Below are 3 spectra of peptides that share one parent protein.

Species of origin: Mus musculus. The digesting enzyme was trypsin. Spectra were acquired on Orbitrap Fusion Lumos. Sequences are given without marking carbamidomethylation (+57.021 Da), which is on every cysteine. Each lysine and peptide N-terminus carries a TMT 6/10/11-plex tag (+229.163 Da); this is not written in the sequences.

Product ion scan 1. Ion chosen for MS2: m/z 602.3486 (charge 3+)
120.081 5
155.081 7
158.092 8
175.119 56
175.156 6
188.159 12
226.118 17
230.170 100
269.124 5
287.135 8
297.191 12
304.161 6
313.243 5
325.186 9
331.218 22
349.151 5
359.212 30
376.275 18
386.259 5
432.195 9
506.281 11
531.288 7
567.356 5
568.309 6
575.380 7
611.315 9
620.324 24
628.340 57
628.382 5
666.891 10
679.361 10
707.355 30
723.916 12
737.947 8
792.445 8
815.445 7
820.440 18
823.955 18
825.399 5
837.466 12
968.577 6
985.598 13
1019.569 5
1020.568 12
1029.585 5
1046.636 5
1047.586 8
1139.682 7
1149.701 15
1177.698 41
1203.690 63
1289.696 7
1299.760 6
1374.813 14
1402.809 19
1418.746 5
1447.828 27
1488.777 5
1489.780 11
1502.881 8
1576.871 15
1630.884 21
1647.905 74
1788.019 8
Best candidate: EFNSIKPGAVER - very strong
Peak assignments: [(120.081, "imm. F"), (158.092, "y1-NH3"), (175.119, "y1"), (226.118, "int. PGA"), (230.170, "tag ion"), (287.135, "y2-NH3"), (304.161, "y2"), (325.186, "int. PGAV"), (331.218, "a1"), (349.151, "int. FNS"), (359.212, "b1"), (506.281, "b2"), (531.288, "y5"), (611.315, "y6-NH3"), (620.324, "b3"), (628.340, "y6"), (679.361, "a4"), (707.355, "b4"), (723.916, "y11^2"), (792.445, "a5"), (820.440, "b5"), (968.577, "y7-NH3"), (985.598, "y7"), (1149.701, "a6"), (1177.698, "b6"), (1299.760, "y10"), (1374.813, "a9"), (1402.809, "b9")]

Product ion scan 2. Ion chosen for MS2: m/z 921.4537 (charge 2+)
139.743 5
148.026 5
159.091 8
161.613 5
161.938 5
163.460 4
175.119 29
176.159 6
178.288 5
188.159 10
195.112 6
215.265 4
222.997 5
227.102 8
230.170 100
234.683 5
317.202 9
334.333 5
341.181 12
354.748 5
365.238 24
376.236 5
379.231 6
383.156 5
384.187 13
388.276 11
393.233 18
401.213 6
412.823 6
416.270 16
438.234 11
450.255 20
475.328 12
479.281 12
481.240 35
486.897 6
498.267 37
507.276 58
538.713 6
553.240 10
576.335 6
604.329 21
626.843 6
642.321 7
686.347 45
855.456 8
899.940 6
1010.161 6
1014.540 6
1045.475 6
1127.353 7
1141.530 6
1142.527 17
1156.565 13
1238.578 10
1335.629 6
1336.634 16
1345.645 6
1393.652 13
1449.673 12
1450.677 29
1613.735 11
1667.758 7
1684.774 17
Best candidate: YGGPPPGWDSTPPER - very strong
Peak assignments: [(159.091, "imm. W"), (175.119, "y1"), (195.112, "int. PP"), (227.102, "int. PE"), (230.170, "tag ion"), (365.238, "a1"), (384.187, "y3-NH3"), (393.233, "b1"), (401.213, "y3"), (450.255, "b2"), (479.281, "a3"), (481.240, "y4-NH3"), (498.267, "y4"), (507.276, "b3"), (553.240, "int. PPGWD"), (576.335, "a4"), (604.329, "b4"), (686.347, "y6"), (855.456, "b7"), (1141.530, "y10"), (1156.565, "b9"), (1238.578, "y11"), (1335.629, "y12"), (1449.673, "y14")]

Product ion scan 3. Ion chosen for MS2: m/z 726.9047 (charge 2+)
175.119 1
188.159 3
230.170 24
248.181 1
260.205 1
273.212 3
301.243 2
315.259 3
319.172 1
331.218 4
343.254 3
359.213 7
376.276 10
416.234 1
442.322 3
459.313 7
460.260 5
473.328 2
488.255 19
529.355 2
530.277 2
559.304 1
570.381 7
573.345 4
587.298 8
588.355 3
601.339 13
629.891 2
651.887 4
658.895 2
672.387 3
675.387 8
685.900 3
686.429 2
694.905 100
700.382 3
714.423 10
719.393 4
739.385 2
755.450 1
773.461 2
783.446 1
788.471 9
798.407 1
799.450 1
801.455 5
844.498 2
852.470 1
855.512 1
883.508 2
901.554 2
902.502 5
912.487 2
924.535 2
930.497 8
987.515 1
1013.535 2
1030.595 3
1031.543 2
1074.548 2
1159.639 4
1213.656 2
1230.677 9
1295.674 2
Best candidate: EEILSEM[Oxidation]K - very strong
Peak assignments: [(230.170, "tag ion"), (331.218, "a1"), (359.213, "b1"), (376.276, "y1"), (459.313, "y2-CH4SO"), (460.260, "a2"), (488.255, "b2"), (573.345, "a3"), (588.355, "y3-CH4SO"), (601.339, "b3"), (675.387, "y4-CH4SO"), (686.429, "a4"), (694.905, "precursor-CH4SO^2"), (714.423, "b4"), (739.385, "y4"), (773.461, "a5"), (783.446, "b5-H2O"), (788.471, "y5-CH4SO"), (801.455, "b5"), (852.470, "y5"), (901.554, "y6-CH4SO"), (902.502, "a6"), (912.487, "b6-H2O"), (930.497, "b6"), (1013.535, "b7-CH4SO"), (1030.595, "y7-CH4SO")]

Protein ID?
APOBEC1 complementation factor (A1cf, Q5YD48).

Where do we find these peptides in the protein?
YGGPPPGWDSTPPER (40-54), EEILSEMK (150-157), EFNSIKPGAVER (250-261).

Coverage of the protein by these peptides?
In residues: 35 of 595, or 6%.